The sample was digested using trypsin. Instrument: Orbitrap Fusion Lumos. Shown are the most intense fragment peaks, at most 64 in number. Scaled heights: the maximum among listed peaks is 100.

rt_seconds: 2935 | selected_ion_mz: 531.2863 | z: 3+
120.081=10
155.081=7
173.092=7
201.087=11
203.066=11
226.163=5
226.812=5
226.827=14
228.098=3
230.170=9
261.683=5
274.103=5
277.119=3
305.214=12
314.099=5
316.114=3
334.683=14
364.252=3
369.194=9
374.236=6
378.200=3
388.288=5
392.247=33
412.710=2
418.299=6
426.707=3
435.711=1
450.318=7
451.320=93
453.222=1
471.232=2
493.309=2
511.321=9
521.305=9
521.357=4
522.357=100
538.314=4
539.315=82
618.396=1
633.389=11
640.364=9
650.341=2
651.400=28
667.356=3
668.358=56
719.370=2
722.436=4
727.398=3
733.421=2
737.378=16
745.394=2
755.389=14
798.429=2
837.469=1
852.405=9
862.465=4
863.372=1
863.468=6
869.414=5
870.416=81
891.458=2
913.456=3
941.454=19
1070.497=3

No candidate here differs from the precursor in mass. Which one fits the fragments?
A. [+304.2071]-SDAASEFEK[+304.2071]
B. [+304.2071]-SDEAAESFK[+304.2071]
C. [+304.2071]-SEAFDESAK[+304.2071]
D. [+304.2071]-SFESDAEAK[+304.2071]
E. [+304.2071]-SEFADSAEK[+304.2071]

Option D: [+304.2071]-SFESDAEAK[+304.2071]. Count of matched b and y ions: 3 for A, 3 for B, 6 for C, 14 for D and 6 for E.

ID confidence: 99%
Explained peaks: {"Imm-F": 120.081, "internal AE-CO": 173.092, "internal AE": 201.087, "internal SD": 203.066, "y1^2+": 226.163, "y2^2+": 261.683, "internal SDA": 274.103, "internal FE": 277.119, "intact tag": 305.214, "internal DAE": 316.114, "a1": 364.252, "b1": 392.247, "y1": 451.320, "a2": 511.321, "b2-H2O": 521.305, "y2": 522.357, "b2": 539.315, "y3-H2O": 633.389, "a3": 640.364, "b3-H2O": 650.341, "y3": 651.400, "b3": 668.358, "y4": 722.436, "a4": 727.398, "b4-H2O": 737.378, "b4": 755.389, "y5": 837.469, "b5-H2O": 852.405, "b5": 870.416, "a6": 913.456, "b6": 941.454, "b7": 1070.497}